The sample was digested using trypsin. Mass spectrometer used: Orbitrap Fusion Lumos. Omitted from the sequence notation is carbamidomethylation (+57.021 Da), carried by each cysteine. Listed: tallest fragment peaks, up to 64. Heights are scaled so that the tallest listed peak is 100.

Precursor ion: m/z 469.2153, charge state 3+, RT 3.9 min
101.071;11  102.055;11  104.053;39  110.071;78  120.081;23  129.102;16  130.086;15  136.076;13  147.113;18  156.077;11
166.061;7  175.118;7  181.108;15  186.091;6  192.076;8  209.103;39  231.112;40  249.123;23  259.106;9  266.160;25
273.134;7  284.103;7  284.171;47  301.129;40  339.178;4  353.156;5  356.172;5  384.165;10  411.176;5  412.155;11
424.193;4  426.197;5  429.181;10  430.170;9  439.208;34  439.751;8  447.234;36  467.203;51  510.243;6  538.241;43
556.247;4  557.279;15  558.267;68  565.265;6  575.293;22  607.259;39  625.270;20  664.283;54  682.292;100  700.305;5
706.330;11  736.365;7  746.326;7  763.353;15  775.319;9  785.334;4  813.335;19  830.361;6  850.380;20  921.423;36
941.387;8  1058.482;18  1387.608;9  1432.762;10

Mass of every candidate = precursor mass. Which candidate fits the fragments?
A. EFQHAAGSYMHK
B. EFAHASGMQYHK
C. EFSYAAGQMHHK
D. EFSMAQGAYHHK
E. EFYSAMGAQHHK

Answer: B
b and y ions with a match: 3 for A, 12 for B, 3 for C, 3 for D and 4 for E.

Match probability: 99%
Assigned peaks: 147.113 (y1), 284.171 (y2), 447.234 (y3), 575.293 (y4), 706.330 (y5), 763.353 (y6), 850.380 (y7), 921.423 (y8), 1058.482 (y9), 565.265 (y10(2+)), 426.197 (y11(3+)), 556.247 (b5), 700.305 (b7), 129.102 (y1-H2O), 130.086 (y1-NH3), 266.160 (y2-H2O), 557.279 (y4-H2O), 558.267 (y4-NH3), 746.326 (y6-NH3), 259.106 (b2-H2O), 467.203 (b4-H2O), 538.241 (b5-H2O), 625.270 (b6-H2O), 682.292 (b7-H2O), 813.335 (b8-H2O), 941.387 (b9-H2O), 102.055 (a1), 249.123 (a2), 181.108 (int. AH-CO), 209.103 (int. AH), 273.134 (int. YH-CO), 301.129 (int. YH), 353.156 (int. HASG), 356.172 (int. FAH), 101.071 (Imm-Q), 104.053 (Imm-M), 110.071 (Imm-H), 120.081 (Imm-F), 136.076 (Imm-Y)